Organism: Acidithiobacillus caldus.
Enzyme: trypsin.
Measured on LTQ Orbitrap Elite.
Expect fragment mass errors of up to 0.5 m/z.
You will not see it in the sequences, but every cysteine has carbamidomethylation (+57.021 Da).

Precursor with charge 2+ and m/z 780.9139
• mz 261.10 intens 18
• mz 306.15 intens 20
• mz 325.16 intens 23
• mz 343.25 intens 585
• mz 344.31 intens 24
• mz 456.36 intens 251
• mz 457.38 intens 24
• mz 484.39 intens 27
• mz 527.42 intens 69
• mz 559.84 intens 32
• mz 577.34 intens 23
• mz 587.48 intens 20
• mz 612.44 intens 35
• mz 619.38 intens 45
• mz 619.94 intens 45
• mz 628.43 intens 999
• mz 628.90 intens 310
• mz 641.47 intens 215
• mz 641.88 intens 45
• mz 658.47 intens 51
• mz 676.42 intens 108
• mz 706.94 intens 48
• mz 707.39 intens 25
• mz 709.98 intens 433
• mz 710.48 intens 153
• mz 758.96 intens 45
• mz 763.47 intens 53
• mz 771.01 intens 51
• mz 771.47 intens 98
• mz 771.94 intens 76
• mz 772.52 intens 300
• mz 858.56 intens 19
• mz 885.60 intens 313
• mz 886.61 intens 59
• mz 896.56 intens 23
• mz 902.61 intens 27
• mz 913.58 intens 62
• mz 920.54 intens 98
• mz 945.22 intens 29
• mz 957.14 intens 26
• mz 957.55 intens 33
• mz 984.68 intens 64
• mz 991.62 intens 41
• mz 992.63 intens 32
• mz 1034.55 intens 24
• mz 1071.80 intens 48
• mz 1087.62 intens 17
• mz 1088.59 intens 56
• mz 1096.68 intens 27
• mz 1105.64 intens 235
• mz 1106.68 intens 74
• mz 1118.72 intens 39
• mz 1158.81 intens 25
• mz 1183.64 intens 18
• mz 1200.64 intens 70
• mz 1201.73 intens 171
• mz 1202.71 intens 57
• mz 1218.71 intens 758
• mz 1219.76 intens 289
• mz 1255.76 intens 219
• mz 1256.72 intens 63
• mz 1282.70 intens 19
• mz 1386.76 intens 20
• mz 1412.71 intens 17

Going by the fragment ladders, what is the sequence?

In neutral form, the 2+ precursor at m/z 780.9139 has a mass of 1559.813 Da.

Here is the y series, read from the C-terminus and starting from water plus a proton (19.018):
y ion 343.25: +324.23 = an unresolved gap
y ion 456.36: +113.11 = L/I
y ion 527.42: +71.06 = A
y ion 641.47: +114.05 = N
y ion 772.52: +131.05 = M
y ion 885.60: +113.08 = L/I
y ion 984.68: +99.08 = V
y ion 1071.80: +87.12 = S
y ion 1158.81: +87.01 = S
y ion 1255.76: +96.95 = P
MH+ - last y ion: 305.06 = an unresolved gap

Here is the b series, read from the N-terminus and starting from a proton (1.007):
b ion 306.15: +305.14 = an unresolved gap
b ion 577.34: +271.19 = a mass that would fit D + R
b ion 676.42: +99.08 = V
b ion 920.54: +244.12 = a mass that would fit D + E, or F + P, or L/I + M, or M(+15.99) + P
b ion 1034.55: +114.01 = N
b ion 1105.64: +71.09 = A
b ion 1218.71: +113.07 = L/I
b ion 1386.76: +168.05 = a mass that would fit A + P
Whole peptide (MH+, less water) minus the last b ion: 156.05 = R

What the steps support is {305.14}PSSVLMNAL{168.05}R; they leave the rest open. Leu and Ile weigh the same, so both are written L.

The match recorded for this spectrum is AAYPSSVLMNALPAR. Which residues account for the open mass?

AAY weighs 305.138, for the gap of 305.14.
PA weighs 168.090, for the gap of 168.05.
Its calculated mass is 1559.813 Da, and the precursor gives 1559.813.

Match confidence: confident, 99%
Fragment ions:
| m/z | ion |
|---|---|
| 306.15 | b3 |
| 343.25 | y3 |
| 456.36 | y4 |
| 457.38 | y4+i |
| 527.42 | y5 |
| 577.34 | b6 |
| 628.43 | y12^2 |
| 641.47 | y6 |
| 658.47 | b7-H2O |
| 676.42 | b7 |
| 709.98 | y13^2 |
| 771.47 | b8-H2O |
| 772.52 | y7 |
| 885.60 | y8 |
| 886.61 | y8+i |
| 902.61 | b9-H2O |
| 920.54 | b9 |
| 984.68 | y9 |
| 1034.55 | b10 |
| 1071.80 | y10 |
| 1087.62 | b11-H2O |
| 1088.59 | b11-NH3 |
| 1105.64 | b11 |
| 1106.68 | b11+i |
| 1158.81 | y11 |
| 1200.64 | b12-H2O |
| 1201.73 | b12-NH3 |
| 1202.71 | b12-NH3+i |
| 1218.71 | b12 |
| 1219.76 | b12+i |
| 1255.76 | y12 |
| 1256.72 | y12+i |
| 1386.76 | b14 |